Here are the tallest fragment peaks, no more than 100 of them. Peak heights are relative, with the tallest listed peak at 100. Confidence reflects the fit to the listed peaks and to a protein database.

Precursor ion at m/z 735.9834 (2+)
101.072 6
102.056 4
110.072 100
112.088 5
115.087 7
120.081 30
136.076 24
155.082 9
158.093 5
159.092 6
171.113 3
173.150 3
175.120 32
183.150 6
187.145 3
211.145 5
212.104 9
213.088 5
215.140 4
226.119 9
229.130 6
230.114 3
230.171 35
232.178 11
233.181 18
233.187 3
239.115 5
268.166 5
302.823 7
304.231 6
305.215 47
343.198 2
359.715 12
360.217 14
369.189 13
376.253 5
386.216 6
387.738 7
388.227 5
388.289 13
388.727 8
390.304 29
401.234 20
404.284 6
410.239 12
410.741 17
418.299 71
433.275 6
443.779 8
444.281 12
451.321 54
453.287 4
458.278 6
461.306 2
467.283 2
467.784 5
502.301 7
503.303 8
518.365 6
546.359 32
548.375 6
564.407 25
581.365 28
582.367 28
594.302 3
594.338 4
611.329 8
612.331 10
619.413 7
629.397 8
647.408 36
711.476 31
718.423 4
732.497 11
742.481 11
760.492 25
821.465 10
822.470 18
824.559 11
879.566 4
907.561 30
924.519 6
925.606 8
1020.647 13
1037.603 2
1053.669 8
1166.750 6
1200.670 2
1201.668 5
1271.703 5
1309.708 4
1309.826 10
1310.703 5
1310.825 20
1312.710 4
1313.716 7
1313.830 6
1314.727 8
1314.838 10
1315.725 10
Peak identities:
y1 +K[TMTpro] 451.321
y2 +L 564.407
y3 +F 711.476
y4 +I 824.559
y5 +T 925.606
y6 +Q 1053.669
b1 +[TMTpro]-L 418.299
b2 +Q 546.359
b3 +T 647.408
b4 +I 760.492
b5 +F 907.561
b6 +L 1020.647
b3-H2O 629.397
b4-H2O 742.481
a1 390.304
a2 518.365
a3 619.413
a4 732.497
a5 879.566
internal-QTI 343.198
Imm-Q 101.072
Imm-F 120.081
intact tag 305.215
Best match: [TMTpro]-LQTIFLK[TMTpro], almost certain, 99%
Modifications: a TMTpro tag on the N-terminus and a TMTpro tag on K7 | Molecular formula: C58[13C]14H121N11[15N]4O16 | Monoisotopic mass: 1469.9467 Da | Error: +3.8 ppm | Matched intensity: 40% | Backbone bonds with an ion: 6 of 6 | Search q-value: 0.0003 | Protein: Dysferlin (Dysf, Q9ESD7) | Location: 841-847 | Organism: Mus musculus | Residues the ladder does not order: none
Probably co-isolated: [TMTpro]-IYHTIAYLTPLPQPNR (3+), giving y1 175.120, y3 386.216, b2 581.365, y5 611.329, b3 718.423, y7 821.465

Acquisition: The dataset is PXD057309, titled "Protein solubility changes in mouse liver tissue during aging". Derived from Mus musculus. Experimental condition: run type: fraction series; material: liver; fraction: 22. The protease here was trypsin. Spectra were acquired by HCD fragmentation; the instrument was Orbitrap Exploris 480.